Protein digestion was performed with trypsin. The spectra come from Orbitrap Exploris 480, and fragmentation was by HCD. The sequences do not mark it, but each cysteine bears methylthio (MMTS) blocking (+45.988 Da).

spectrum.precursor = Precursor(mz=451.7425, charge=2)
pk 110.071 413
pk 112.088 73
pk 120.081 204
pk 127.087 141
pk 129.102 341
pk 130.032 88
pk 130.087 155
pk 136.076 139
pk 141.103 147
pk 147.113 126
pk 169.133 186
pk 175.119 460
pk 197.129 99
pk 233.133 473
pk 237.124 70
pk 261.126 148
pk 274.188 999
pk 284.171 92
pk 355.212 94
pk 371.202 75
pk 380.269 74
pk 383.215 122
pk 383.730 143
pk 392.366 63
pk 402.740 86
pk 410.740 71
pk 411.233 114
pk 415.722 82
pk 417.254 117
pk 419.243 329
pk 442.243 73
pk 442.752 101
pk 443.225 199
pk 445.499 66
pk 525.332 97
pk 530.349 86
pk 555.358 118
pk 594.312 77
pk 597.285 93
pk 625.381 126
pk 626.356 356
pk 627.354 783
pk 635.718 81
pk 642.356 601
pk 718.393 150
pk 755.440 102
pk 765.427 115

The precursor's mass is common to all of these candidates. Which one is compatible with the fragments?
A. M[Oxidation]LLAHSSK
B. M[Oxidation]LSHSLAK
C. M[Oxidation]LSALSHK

(C)

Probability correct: 0.98
Fragment assignments: 147.113 = y1 | 284.171 = y2 | 371.202 = y3 | 642.356 = y6 | 755.440 = y7 | 261.126 = b2 | 129.102 = y1-H2O | 130.087 = y1-NH3 | 197.129 = b2-CH4SO | 233.133 = a2 | 443.225 = parent-NH3^2+ | 110.071 = imm. H